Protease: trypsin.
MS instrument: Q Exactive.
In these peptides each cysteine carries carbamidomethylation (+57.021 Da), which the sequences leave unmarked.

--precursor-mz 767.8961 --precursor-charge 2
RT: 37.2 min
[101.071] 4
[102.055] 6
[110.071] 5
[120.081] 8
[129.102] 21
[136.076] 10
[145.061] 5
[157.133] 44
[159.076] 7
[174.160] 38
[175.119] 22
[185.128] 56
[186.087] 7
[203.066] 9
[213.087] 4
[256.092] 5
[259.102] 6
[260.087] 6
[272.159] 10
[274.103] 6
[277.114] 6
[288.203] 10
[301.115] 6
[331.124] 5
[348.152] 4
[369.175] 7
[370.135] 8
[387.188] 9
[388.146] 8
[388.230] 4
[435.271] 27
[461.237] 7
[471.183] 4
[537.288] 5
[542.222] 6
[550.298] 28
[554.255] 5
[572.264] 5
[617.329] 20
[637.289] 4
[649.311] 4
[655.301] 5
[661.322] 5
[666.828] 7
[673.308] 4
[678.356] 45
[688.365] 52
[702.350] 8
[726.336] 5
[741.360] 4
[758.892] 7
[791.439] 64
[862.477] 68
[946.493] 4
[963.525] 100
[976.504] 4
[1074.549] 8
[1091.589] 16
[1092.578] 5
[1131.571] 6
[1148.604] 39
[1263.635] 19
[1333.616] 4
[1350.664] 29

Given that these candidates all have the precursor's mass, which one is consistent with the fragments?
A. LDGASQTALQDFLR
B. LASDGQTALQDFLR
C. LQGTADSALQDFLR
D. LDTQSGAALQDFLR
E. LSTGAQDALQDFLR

Candidate B.

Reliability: 0.99
Peak assignments:
| m/z | ion |
|---|---|
| 963.525 | y8 |
| 862.477 | y7 |
| 791.439 | y6 |
| 185.128 | b2 |
| 678.356 | y5 |
| 157.133 | a2 |
| 1148.604 | y10 |
| 1350.664 | y12 |
| 550.298 | y4 |
| 435.271 | y3 |
| 175.119 | y1 |
| 1263.635 | y11 |
| 1091.589 | y9 |
| 288.203 | y2 |
| 272.159 | b3 |
| 203.066 | internal-SD |
| 387.188 | b4 |
| 120.081 | Imm-F |
| 388.146 | internal-SDGQ |
| 1074.549 | y9-NH3 |
| 702.350 | y13-H2O++ |
| 666.828 | y12-H2O++ |
| 186.087 | internal-GQ |
| 758.892 | prec-H2O++ |
| 159.076 | internal-AS |
| 369.175 | b4-H2O |
| 274.103 | internal-ASD |
| 301.115 | internal-DGQ |
| 260.087 | internal-SDG |
| 1131.571 | y10-NH3 |
| 572.264 | b6 |
| 537.288 | y9-H2O++ |
| 655.301 | b7-H2O |
| 256.092 | internal-ASD-H2O |
| 554.255 | b6-H2O |
| 726.336 | b8-H2O |
| 331.124 | internal-ASDG |
| 946.493 | y8-NH3 |
| 673.308 | b7 |
| 101.071 | Imm-Q |